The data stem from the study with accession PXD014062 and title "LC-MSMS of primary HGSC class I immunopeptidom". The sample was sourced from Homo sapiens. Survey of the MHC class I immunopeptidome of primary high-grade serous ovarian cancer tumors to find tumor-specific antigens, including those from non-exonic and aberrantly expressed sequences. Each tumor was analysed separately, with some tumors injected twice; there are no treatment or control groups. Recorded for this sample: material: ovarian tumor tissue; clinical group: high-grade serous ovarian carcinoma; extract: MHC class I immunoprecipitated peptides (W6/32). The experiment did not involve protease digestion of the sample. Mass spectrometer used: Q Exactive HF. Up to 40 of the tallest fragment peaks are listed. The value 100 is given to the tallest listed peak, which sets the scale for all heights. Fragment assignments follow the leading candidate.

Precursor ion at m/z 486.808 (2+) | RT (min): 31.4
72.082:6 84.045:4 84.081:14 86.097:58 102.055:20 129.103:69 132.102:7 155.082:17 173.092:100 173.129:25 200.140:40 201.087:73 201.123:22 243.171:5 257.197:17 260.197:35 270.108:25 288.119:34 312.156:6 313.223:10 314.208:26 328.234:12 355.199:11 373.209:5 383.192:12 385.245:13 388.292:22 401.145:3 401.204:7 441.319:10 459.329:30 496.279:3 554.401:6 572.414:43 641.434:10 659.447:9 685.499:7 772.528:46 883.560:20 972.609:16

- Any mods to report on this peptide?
  Nope.

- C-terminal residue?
  Leucine or isoleucine, symbol L/I.

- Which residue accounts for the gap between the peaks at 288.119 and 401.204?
  Measured gap 113.085 versus residue mass 113.084: a match to leucine or isoleucine (L/I).

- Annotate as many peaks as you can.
  m/z 173.092: a2
m/z 201.087: b2
m/z 86.097: L/I immonium
m/z 772.528: y7
m/z 572.414: y5
m/z 200.140: internal-AK
m/z 260.197: y2
m/z 288.119: b3
m/z 459.329: y4
m/z 314.208: internal-SLI
m/z 173.129: internal-SL-CO
m/z 270.108: b3-H2O
m/z 201.123: internal-SL
m/z 388.292: y3
m/z 102.055: E immonium
m/z 883.560: y8-H2O
m/z 257.197: internal-KK
m/z 972.609: precursor
m/z 84.081: K-NH3 immonium
m/z 385.245: internal-SLIA
m/z 328.234: internal-AKK
m/z 383.192: b4-H2O
m/z 441.319: y4-H2O
m/z 313.223: internal-IAK
m/z 132.102: y1
m/z 401.204: b4
m/z 685.499: y6
m/z 373.209: a4
m/z 243.171: y2-NH3
m/z 84.045: E-H2O immonium
m/z 496.279: b5-H2O

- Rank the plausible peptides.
  AESLIAKKI (prob. 99%)

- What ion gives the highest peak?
  m/z 173.092: a2, the first 2 residues (AE), charge 1+, minus CO.

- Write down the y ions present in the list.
  y1, y2, y3, y4, y5, y6 and y7.